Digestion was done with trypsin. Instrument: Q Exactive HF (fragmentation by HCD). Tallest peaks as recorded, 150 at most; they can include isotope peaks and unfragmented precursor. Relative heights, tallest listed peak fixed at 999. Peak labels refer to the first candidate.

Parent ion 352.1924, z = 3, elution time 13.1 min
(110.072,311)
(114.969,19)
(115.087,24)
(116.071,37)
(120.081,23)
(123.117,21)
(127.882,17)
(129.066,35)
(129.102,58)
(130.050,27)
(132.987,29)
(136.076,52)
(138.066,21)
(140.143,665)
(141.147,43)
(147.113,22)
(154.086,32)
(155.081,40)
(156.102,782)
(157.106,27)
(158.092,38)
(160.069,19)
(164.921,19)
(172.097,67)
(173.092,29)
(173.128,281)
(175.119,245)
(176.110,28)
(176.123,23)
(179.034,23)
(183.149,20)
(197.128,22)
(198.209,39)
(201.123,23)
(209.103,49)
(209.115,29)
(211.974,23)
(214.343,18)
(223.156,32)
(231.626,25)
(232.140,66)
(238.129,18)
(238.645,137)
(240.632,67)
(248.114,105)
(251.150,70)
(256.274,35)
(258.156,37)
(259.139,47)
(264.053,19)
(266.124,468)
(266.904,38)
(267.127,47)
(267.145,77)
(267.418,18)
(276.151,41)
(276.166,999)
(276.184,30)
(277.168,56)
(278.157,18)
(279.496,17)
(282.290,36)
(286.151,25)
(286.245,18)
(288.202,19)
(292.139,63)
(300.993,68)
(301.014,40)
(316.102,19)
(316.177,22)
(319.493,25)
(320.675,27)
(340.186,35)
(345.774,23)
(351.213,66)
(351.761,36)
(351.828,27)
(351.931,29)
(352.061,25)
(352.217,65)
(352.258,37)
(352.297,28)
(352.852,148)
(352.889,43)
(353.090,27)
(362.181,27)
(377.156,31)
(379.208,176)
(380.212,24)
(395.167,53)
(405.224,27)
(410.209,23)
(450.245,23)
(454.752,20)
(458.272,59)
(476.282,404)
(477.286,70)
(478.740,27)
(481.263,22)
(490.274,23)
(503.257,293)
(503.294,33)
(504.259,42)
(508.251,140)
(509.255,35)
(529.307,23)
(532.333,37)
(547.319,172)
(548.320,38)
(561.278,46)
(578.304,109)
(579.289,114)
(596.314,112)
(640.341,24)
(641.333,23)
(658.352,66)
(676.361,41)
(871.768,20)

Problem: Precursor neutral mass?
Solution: Take the m/z, subtract 1.00728, multiply what remains by 3, and you get 1053.555 Da.

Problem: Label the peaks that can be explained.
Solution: y1 +R 175.119, y2 +T 276.166, y3 +K[Lactyl] 476.282, y3^2 238.645, y4 +A 547.319, y5 +E 676.361, b2 +GA 129.066, b3 +H 266.124, b4 +I 379.208, b5 +E 508.251, b6 +A 579.289, y1-17 158.092, y2-18 258.156, y2-17 259.139, y3-18 458.272, y4-18 529.307, y5-18 658.352, y7-18^2 454.752, y8-18^2 490.274, b3-18 248.114, b6-18 561.278, a3 238.129, a4 351.213, internal AH 209.103, internal HI-28 223.156, internal HI 251.150, immonium H 110.072, y1 13C 176.123, b3 13C 267.127, y2 13C 277.168, b4 13C 380.212, y3 13C 477.286, b5 13C 509.255, y4 13C 548.320

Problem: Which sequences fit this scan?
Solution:
#1 GAHIEAK[Lactyl]TR (prob. 90%)

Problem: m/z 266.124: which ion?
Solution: m/z 266.124 = b3; the first 3 residues (GAH), charge 1+.

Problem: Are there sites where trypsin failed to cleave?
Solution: No missed cleavages.

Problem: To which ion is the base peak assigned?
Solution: The identity of the m/z 276.166 peak is y2: the last 2 residues (TR), charge 1+.